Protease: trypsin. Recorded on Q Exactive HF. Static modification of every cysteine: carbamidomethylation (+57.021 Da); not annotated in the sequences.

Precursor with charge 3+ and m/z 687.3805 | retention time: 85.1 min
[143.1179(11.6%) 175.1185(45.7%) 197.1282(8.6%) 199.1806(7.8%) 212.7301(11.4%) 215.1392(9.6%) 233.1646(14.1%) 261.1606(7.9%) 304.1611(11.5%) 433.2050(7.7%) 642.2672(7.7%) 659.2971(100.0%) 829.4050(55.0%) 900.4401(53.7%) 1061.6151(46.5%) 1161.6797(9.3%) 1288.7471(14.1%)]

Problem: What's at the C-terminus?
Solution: Arginine, R.

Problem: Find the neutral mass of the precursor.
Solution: In daltons, 2059.120, from (m/z − 1.00728) × 3.

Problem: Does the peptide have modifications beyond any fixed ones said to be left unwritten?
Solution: No modification to report.

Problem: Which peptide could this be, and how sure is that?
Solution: LFYRPLLSAVAGLPEEER - very strong, 99%

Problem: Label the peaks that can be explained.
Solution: {"y1": 175.1185, "y2": 304.1611, "y3": 433.2050, "y5": 659.2971, "y7": 829.4050, "y8": 900.4401, "b2": 261.1606, "b9": 1061.6151, "b12": 1288.7471, "y5-NH3": 642.2672, "a2": 233.1646}